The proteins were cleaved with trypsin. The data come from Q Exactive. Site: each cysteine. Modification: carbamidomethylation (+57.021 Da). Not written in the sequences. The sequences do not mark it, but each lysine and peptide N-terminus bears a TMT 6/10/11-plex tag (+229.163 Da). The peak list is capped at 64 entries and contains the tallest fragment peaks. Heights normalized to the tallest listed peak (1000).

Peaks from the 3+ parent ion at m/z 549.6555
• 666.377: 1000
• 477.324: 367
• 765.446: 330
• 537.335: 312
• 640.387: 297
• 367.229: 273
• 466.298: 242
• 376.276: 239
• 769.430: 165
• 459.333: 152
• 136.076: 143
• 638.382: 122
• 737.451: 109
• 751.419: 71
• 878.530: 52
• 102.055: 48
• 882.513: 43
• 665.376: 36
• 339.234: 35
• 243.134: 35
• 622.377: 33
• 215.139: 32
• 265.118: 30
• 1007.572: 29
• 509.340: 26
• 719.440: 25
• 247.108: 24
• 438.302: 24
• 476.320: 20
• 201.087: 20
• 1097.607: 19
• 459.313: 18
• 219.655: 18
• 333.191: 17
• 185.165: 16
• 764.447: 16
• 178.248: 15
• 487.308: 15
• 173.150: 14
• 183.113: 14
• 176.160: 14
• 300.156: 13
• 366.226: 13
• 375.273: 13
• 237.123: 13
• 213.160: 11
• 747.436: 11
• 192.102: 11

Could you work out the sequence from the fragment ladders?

The precursor ion at m/z 549.6555 carries charge 3+, so its neutral mass is 1645.945 Da.

Series: y; read from: C-terminus; start: water plus a proton (19.018):
y1 376.276: +357.258 = K(+229.16)
y2 477.324: +101.048 = T
y3 640.387: +163.063 = Y
y4 769.430: +129.043 = E
y5 882.513: +113.083 = L/I
From the last y ion to the intact peptide (MH+): 764.44 = a gap, not read here

b series, read from the N-terminus, beginning at a proton (1.007):
b1 367.229: +366.222 = H with the terminal +229.16
b2 466.298: +99.069 = V
b3 537.335: +71.037 = A
b4 666.377: +129.042 = E
b5 765.446: +99.069 = V
b6 878.530: +113.084 = L/I
b7 1007.572: +129.042 = E
From the final b ion to the full peptide (MH+, water subtracted): 621.37 = a gap, not read here

The spectrum matches HVAEVLEYTK, whose calculated mass is 1645.945 Da. These steps cannot tell L from I.

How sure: secure, 99%
Assignments: 102.055 = Imm-E, 136.076 = Imm-Y, 185.165 = int VL-CO, 201.087 = int AE, 213.160 = int VL, 215.139 = int LE-CO, 237.123 = int YT-CO, 243.134 = int LE, 247.108 = int YT-H2O, 265.118 = int YT, 300.156 = int VAE, 339.234 = a1, 367.229 = b1, 376.276 = y1, 438.302 = a2, 459.313 = y2-H2O, 466.298 = b2, 477.324 = y2, 509.340 = a3, 537.335 = b3, 622.377 = y3-H2O, 638.382 = a4, 640.387 = y3, 666.377 = b4, 737.451 = a5, 747.436 = b5-H2O, 751.419 = y4-H2O, 765.446 = b5, 769.430 = y4, 878.530 = b6, 882.513 = y5, 1007.572 = b7